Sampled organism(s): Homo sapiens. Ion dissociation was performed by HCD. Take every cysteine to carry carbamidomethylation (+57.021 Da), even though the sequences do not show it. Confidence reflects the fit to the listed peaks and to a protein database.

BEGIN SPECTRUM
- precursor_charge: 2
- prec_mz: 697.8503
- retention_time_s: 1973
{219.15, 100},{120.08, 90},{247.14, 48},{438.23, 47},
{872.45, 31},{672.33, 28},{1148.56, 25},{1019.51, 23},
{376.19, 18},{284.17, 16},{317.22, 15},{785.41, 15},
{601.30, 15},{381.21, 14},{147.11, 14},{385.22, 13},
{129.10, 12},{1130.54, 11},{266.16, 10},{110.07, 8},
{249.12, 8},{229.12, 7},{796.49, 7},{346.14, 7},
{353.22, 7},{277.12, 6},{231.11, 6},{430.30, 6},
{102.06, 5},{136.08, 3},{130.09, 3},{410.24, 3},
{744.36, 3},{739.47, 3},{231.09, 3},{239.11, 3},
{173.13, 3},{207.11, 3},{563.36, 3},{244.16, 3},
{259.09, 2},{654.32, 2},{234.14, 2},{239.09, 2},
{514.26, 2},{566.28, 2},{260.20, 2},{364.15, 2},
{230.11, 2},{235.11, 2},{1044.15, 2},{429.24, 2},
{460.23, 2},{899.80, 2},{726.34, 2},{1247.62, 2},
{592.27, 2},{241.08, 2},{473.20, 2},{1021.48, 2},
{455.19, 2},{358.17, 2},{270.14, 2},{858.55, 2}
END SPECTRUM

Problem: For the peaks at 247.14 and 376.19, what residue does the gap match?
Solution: The separation is 129.05, consistent with glutamate (E) at residue mass 129.04.

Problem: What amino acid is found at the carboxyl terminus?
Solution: It is lysine (K).

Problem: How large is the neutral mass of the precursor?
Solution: (m/z − 1.00728) × 2 = 1393.686 Da.

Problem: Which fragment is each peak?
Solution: 147.11 [y1] | 284.17 [y2] | 385.22 [y3] | 514.26 [y4] | 601.30 [y5] | 672.33 [y6] | 785.41 [y7] | 872.45 [y8] | 1019.51 [y9] | 1148.56 [y10] | 1247.62 [y11] | 247.14 [b2] | 376.19 [b3] | 129.10 [y1-H2O] | 130.09 [y1-NH3] | 266.16 [y2-H2O] | 654.32 [y6-H2O] | 1130.54 [y10-H2O] | 358.17 [b3-H2O] | 219.15 [a2] | 207.11 [FS-CO internal] | 229.12 [VE internal] | 231.09 [ET internal] | 235.11 [FS internal] | 239.11 [TH internal] | 249.12 [EF-CO internal] | 277.12 [EF internal] | 346.14 [EFS-H2O internal] | 364.15 [EFS internal] | 102.06 [imm E] | 110.07 [imm H] | 120.08 [imm F]

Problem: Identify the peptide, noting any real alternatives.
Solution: FVEFSIASETHK (prob. 0.99)

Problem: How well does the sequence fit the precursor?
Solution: m/z (calc) = 697.8512; error = -1.2 ppm.

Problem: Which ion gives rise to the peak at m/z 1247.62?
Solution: That's y11 at m/z 1247.62, in other words the last 11 residues (VEFSIASETHK), charge 1+.

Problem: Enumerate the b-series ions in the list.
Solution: b2 and b3.